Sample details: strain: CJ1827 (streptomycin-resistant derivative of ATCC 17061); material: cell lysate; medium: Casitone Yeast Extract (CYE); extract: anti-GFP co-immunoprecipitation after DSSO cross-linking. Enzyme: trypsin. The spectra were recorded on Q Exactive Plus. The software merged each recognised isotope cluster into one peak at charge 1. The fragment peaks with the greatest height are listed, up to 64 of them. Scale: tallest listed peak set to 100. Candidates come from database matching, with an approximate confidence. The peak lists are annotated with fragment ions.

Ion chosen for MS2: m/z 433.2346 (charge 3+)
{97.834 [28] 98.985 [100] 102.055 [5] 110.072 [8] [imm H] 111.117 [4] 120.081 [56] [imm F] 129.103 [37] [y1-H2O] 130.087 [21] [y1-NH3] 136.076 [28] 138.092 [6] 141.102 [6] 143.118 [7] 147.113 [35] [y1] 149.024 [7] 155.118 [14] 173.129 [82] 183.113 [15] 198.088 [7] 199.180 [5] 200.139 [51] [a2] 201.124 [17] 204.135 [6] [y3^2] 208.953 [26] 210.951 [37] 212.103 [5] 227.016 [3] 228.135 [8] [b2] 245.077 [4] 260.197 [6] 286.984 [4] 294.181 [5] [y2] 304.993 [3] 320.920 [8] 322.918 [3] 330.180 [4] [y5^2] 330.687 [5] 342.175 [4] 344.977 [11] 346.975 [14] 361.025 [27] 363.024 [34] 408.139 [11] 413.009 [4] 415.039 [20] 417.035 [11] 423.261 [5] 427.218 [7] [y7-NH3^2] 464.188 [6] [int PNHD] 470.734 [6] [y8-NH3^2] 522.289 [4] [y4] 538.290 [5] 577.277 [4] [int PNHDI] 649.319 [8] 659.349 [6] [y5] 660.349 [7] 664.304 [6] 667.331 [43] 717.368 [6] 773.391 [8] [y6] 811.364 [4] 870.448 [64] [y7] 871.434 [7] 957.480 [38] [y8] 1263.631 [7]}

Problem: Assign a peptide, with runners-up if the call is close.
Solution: NLLSPNHDIFK
Conf.: 99%

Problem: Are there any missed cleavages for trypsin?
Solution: None were missed.